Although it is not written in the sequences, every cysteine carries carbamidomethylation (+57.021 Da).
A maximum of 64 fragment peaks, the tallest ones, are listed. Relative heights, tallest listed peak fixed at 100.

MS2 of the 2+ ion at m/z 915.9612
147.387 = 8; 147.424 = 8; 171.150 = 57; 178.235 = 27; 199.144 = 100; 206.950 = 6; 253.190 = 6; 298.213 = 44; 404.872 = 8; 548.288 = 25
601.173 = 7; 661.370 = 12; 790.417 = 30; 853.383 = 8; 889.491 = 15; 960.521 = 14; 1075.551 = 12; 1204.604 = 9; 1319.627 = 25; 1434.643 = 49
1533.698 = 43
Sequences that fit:
1. VVVVDDEDAVEICGALK, confident, 99%
Formula: C78H131N19O29S | Error: -0.1 ppm | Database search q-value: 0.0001 | Observed mass: 1829.908 Da | Order not fixed by the main ion series: C13-K17
Matched peaks: a2 (171.150), b2 (199.144), b3 (298.213), y5 (548.288), y6 (661.370), y7 (790.417), b8-18 (853.383), y8 (889.491), y9 (960.521), y10 (1075.551), y11 (1204.604), y12 (1319.627), y13 (1434.643), y14 (1533.698)

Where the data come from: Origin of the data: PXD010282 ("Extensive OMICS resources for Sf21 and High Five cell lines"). Species listed for the study: Spodoptera frugiperda and Trichoplusia ni. Sample details: strain: High Five; material: cells; extract: tryptic peptides, high pH reversed-phase prefractionated; method: MaxQuant Andromeda peak list, HCD FTMS. Protease used: trypsin. Multiply charged fragments may be listed at their singly charged m/z, since the data were charge-deconvoluted.